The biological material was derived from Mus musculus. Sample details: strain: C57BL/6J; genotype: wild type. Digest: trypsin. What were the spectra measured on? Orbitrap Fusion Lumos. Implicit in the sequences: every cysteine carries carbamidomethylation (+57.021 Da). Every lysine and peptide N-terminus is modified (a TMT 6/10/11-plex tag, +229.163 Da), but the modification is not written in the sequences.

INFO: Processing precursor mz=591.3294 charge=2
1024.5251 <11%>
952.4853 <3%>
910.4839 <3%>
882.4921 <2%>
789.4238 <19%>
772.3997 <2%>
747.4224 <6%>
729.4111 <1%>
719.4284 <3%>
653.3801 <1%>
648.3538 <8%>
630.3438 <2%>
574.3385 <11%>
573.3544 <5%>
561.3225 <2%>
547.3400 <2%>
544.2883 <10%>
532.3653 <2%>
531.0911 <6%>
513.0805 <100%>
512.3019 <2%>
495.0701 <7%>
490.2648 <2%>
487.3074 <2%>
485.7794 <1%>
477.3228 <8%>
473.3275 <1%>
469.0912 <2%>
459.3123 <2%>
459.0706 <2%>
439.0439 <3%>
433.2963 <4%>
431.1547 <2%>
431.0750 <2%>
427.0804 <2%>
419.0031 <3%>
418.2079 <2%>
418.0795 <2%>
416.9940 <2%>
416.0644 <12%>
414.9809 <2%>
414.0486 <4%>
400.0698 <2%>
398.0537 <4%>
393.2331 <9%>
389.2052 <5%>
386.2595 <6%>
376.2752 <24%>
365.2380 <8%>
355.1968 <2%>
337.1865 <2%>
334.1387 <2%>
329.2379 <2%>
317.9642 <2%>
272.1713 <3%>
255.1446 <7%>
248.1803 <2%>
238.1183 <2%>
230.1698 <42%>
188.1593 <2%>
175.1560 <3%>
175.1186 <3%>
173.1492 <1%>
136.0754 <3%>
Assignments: y1+ at 175.12, y2+ at 272.17, y7+ at 789.42, b1+ at 393.23, b3+ at 561.32, b4+ at 648.35, b5+ at 747.42, b6+ at 910.48, y2-NH3+ at 255.14, y3-NH3+ at 418.21, y7-NH3+ at 772.40, b4-H2O+ at 630.34, b5-H2O+ at 729.41, a1+ at 365.24, a5+ at 719.43, a6+ at 882.49, imm Y at 136.08, whole tag at 230.17
Best candidate: YPASVYPR 0.99
Mods: only the fixed ones; Theoretical neutral mass: 1180.6443 Da; Precursor error: -0.1 ppm; Explained intensity: 31%; Bond coverage: 6 of 7; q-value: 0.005; Peptide ends: one end was not made by the enzyme; Order not fixed by the main ion series: P2-A3